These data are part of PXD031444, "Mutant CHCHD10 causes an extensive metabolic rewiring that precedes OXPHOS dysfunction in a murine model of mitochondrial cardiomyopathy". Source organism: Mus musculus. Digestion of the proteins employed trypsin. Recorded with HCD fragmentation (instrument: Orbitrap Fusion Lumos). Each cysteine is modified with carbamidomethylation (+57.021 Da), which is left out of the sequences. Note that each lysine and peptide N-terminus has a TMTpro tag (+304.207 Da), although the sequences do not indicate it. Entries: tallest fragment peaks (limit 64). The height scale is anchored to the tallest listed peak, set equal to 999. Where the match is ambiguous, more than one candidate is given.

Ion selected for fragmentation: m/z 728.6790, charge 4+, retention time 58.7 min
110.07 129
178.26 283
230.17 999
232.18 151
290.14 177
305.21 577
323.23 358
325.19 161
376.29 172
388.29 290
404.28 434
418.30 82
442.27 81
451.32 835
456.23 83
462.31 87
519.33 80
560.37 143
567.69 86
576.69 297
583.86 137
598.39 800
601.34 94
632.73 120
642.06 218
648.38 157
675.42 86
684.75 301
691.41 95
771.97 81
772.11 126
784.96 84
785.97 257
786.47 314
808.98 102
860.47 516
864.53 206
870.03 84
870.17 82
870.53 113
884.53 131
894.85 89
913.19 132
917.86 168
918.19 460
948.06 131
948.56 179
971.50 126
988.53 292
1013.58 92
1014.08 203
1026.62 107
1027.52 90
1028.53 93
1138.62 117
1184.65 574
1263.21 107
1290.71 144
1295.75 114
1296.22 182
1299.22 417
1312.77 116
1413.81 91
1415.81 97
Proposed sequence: VSKNEEKPVQMMFK
Confidence in the match: 0.99
Molecular formula: C106[13C]28H223N23[15N]8O34S2; Monoisotopic mass: 2910.6817 Da
Interpreted peaks:
- y1, 451.32
- y2, 598.39
- tag ion, 305.21
- y7, 1184.65
- y4, 860.47
- b1, 404.28
- b10³⁺, 684.75
- b7³⁺, 576.69
- y5, 988.53
- b9³⁺, 642.06
- b7²⁺, 864.53
- a1, 376.29
- internal PVQ, 325.19
- b6²⁺, 648.38
- b5²⁺, 583.86
- b12³⁺, 772.11
- y5-NH3, 971.50
- b6, 1295.75
- b10²⁺, 1026.62
- y8²⁺, 808.98
- b3²⁺, 462.31
- internal PVQM, 456.23
- b4²⁺, 519.33